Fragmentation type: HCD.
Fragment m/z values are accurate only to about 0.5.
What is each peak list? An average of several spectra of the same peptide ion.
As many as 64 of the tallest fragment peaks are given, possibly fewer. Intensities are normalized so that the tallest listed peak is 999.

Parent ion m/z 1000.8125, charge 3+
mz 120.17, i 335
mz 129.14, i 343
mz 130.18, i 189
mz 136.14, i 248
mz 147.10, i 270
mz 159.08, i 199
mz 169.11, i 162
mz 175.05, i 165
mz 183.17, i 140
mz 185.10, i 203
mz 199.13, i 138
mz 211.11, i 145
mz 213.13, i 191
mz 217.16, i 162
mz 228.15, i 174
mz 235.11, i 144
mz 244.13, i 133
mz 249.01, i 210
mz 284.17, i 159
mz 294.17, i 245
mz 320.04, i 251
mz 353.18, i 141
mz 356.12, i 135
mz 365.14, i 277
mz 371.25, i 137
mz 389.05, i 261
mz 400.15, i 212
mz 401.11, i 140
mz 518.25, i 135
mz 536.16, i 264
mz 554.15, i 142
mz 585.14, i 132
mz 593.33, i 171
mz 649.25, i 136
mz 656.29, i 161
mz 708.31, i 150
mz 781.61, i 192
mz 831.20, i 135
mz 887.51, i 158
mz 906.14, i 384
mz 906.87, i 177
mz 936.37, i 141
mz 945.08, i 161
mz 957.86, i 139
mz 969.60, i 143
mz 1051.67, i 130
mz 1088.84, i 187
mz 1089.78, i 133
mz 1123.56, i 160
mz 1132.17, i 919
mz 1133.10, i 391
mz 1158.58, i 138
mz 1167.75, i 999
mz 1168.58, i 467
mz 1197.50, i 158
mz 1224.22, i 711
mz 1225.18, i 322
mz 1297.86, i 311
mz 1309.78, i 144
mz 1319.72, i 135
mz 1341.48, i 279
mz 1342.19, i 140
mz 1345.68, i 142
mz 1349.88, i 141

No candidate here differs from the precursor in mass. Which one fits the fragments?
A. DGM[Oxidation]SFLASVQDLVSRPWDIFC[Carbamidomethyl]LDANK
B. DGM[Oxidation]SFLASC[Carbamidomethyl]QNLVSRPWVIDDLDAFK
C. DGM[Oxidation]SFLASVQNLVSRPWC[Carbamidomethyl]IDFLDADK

Choice B, DGM[Oxidation]SFLASC[Carbamidomethyl]QNLVSRPWVIDDLDAFK. The b and y ions that match come to 9 for A, 20 for B and 12 for C.

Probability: 0.99
Peak assignments: 120.17 F immonium | 129.14 y1-H2O | 147.10 y1 | 159.08 W immonium | 183.17 y3++ | 294.17 y2 | 320.04 b3 | 365.14 y3 | 389.05 b4-H2O | 518.25 y9++ | 536.16 b5-H2O | 554.15 b5 | 593.33 y5 | 649.25 b6-H2O | 708.31 y6 | 781.61 y13++ | 831.20 y14++ | 887.51 y15++ | 936.37 y8 | 1088.84 y18++ | 1132.17 y19++ | 1167.75 y20++ | 1224.22 y21++ | 1297.86 y22++ | 1309.78 b23-H2O++ | 1341.48 y23++